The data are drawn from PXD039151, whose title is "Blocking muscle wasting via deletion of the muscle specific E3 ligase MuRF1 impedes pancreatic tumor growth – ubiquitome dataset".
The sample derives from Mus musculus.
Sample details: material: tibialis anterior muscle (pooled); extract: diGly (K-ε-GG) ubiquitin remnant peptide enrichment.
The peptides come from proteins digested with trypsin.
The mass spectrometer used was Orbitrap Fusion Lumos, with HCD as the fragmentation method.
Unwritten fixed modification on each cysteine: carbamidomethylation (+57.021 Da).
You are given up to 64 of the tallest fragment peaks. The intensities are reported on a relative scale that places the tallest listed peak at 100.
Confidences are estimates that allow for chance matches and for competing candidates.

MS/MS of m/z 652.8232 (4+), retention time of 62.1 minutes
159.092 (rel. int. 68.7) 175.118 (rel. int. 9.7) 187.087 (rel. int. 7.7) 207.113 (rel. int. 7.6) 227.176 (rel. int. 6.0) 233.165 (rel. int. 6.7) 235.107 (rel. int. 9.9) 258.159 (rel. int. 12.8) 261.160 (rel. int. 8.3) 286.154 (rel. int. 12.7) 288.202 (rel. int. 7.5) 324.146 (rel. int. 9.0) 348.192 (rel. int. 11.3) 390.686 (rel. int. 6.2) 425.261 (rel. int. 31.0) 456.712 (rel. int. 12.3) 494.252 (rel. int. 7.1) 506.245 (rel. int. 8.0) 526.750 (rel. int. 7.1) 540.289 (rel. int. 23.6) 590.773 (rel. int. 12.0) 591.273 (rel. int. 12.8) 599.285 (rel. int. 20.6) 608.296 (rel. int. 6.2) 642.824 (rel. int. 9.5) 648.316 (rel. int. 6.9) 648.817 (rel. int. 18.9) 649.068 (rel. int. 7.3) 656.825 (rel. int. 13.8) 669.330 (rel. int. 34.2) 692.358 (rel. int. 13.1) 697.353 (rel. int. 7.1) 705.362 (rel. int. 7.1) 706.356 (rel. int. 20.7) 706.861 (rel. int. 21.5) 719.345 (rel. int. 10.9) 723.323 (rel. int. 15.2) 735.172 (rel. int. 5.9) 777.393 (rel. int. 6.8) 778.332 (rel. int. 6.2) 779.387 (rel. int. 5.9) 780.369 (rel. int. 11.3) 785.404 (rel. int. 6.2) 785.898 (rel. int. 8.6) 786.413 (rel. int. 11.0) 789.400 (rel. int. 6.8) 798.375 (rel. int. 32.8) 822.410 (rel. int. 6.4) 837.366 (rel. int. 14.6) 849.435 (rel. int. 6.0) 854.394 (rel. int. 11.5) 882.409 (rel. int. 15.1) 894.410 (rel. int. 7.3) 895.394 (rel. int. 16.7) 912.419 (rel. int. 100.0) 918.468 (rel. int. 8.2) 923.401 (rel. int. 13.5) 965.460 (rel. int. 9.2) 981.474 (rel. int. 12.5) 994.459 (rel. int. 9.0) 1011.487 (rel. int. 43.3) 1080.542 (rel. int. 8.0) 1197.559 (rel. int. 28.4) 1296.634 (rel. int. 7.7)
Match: GIWHNDNKSFLVWVNEEDHLR (secure)
Calculated monoisotopic mass: 2607.2619 Da
Precursor mass error: +0.7 ppm
Bond coverage: 17 of 20
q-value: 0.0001
Measured neutral mass: 2607.264 Da
Labelled peaks: y7 = 912.419; imm. W = 159.092; y8 = 1011.487; y5 = 669.330; y6 = 798.375; y3 = 425.261; y9 = 1197.559; y4 = 540.289; b12++ isotope = 706.861; b12++ = 706.356; y9++ = 599.285; y10++ = 648.817; y7-NH3 = 895.394; b6 = 723.323; b7 = 837.366; b11++ = 656.825; internal VW-CO = 258.159; b5-NH3 = 591.273; internal VW = 286.154; y7++ = 456.712; y9-NH3++ = 590.773; y6-H2O = 780.369; internal SFL = 348.192; internal SF = 235.107; y1 = 175.118; b8 = 965.460; y8-NH3 = 994.459; internal WH = 324.146; internal FL = 261.160; y8++ = 506.245; y10 = 1296.634; internal SF-CO = 207.113; y2 = 288.202; y7-H2O = 894.410; b9++ = 526.750; b12-H2O++ = 697.353; b4 = 494.252; y11++ = 705.362; prec-H2O++++ = 648.316; internal FL-CO = 233.165; y13++ = 822.410; y6-H2O++ = 390.686; b5 = 608.296